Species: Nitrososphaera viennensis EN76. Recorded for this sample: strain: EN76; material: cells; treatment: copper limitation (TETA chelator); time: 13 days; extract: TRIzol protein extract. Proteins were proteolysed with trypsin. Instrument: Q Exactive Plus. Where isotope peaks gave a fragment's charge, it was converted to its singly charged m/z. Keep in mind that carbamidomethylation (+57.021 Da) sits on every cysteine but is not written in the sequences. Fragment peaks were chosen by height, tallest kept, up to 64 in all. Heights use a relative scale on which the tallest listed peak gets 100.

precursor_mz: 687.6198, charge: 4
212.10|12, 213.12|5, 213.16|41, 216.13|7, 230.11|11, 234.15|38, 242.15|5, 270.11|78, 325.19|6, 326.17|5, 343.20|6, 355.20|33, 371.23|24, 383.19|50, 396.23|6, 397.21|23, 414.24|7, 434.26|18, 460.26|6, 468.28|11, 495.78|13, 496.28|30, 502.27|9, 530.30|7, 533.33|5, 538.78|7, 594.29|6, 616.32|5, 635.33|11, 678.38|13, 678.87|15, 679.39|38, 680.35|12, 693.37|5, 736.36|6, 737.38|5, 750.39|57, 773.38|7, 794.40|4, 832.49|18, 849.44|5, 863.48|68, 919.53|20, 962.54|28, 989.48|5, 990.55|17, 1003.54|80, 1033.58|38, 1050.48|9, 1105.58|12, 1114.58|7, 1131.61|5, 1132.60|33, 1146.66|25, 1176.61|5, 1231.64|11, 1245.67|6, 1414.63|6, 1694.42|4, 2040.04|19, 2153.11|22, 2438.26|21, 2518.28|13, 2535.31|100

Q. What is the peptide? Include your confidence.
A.
1. VLPGDIISIRYTDQADASGNKVTVSK - 99%

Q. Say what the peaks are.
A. 213.16 b2, 216.13 y2-H2O, 234.15 y2, 270.11 int PGD, 383.19 int LPGD, 434.26 y4, 460.26 y9^2+, 495.78 y10^2+, 496.28 int PGDII, 533.33 y5, 794.40 y22^3+, 832.49 y8, 919.53 y9, 990.55 y10, 1105.58 y11, 1176.61 y12, 2040.04 y19, 2153.11 y20, 2438.26 y23, 2518.28 y24-NH3, 2535.31 y24

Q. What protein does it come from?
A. Uncharacterized protein (NVIE_016740, A0A060HS03), residues 932 to 957.